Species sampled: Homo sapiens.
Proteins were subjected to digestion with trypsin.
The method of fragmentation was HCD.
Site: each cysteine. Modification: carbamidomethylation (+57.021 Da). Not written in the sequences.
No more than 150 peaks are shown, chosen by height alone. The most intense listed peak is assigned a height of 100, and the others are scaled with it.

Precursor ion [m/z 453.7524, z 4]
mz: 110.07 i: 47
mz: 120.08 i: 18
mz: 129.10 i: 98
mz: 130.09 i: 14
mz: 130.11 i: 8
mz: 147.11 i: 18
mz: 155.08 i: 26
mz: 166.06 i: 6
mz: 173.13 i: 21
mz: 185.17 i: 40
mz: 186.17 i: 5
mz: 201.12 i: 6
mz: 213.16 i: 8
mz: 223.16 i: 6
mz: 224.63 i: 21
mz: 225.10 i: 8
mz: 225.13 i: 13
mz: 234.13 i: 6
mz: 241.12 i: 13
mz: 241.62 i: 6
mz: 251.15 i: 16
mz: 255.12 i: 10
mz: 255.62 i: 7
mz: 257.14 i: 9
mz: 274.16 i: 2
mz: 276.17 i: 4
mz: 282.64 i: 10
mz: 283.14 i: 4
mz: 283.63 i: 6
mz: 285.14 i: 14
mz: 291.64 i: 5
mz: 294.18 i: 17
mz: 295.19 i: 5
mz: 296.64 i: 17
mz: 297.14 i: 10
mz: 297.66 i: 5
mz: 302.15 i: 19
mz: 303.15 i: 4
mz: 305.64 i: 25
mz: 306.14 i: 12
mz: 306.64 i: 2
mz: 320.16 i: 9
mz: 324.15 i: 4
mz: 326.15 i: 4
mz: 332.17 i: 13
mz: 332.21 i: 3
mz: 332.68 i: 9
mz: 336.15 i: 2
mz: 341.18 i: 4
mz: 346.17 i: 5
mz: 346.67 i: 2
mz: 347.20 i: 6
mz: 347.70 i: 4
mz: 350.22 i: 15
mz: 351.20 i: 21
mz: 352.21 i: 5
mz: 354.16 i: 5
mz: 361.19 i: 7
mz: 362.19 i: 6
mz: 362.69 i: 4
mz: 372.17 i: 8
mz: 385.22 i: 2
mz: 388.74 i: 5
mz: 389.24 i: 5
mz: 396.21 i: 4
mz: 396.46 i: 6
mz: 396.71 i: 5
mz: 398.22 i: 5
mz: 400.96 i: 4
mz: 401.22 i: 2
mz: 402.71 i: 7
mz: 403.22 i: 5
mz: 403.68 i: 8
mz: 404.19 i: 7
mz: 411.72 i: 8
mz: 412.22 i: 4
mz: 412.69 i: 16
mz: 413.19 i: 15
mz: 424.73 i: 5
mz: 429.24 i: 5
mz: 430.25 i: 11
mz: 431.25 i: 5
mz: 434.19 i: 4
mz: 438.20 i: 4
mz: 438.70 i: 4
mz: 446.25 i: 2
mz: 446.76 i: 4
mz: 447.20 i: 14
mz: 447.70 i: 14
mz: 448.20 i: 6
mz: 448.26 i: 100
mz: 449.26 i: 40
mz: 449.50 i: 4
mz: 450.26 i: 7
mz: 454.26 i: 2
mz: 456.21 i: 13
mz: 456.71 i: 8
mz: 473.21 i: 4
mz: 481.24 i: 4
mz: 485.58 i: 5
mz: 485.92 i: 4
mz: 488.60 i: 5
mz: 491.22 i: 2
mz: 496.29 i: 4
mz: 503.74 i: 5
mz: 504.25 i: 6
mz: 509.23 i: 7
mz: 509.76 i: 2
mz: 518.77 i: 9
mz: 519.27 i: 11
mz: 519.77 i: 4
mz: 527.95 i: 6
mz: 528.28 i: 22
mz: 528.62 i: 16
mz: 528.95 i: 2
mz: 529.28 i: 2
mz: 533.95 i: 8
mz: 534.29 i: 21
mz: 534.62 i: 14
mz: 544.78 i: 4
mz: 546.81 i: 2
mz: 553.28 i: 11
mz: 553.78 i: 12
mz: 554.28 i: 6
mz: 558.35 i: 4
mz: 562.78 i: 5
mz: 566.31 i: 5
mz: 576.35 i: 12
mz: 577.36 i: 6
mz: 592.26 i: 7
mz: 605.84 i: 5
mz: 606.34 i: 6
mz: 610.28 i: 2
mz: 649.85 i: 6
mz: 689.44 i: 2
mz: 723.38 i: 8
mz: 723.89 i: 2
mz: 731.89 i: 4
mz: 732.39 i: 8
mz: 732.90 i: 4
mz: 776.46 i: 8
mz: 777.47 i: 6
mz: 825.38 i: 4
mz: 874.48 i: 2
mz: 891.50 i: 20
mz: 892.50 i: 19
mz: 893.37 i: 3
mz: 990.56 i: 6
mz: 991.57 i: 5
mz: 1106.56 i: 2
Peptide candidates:
1. VLHFSHTVDSLKPGFK (99%)
Theoretical neutral mass: 1810.9730 Da | Explained intensity: 56% | Backbone bonds with an ion: 12 of 15 | Organism: Homo sapiens | Observed mass: 1810.980 Da
Explained peaks: 147.11 y1, 294.18 y2, 351.20 y3, 448.26 y4, 224.63 y4++, 576.35 y5, 689.44 y6, 776.46 y7, 388.74 y7++, 891.50 y8, 446.25 y8++, 990.56 y9, 731.89 y13++, 533.95 y14+++, 213.16 b2, 350.22 b3, 361.19 b6++, 411.72 b7++, 518.77 b9++, 129.10 y1-H2O, 130.09 y1-NH3, 276.17 y2-H2O, 430.25 y4-H2O, 874.48 y8-NH3, 605.84 y11-H2O++, 649.85 y12-NH3++, 723.38 y13-NH3++, 332.21 b3-H2O, 566.31 b5-H2O, 402.71 b7-H2O++, 509.76 b9-H2O++, 553.28 b10-H2O++, 185.17 a2, 449.50 parent-NH3++++, 302.15 internal-PGF, 326.15 internal-SHT, 354.16 internal-HFS-H2O, 372.17 internal-HFS, 398.22 internal-LHF, 473.21 internal-FSHT, 509.23 internal-HFSH, 110.07 immonium H, 120.08 immonium F, 130.11 y1-H2O M+1, 186.17 a2 M+1, 225.13 y4++ M+1, 295.19 y2 M+1, 303.15 internal-PGF M+1, 352.21 y3 M+1, 389.24 y7++ M+1, 403.22 b7-H2O++ M+1, 412.22 b7++ M+1, 431.25 y4-H2O M+1, 449.26 y4 M+1, 450.26 y4 M+2, 519.27 b9++ M+1, 519.77 b9++ M+2, 553.78 b10-H2O++ M+1, 554.28 b10-H2O++ M+2, 577.36 y5 M+1, 606.34 y11-H2O++ M+1, 723.89 y13-NH3++ M+1, 777.47 y7 M+1, 892.50 y8 M+1, 991.57 y9 M+1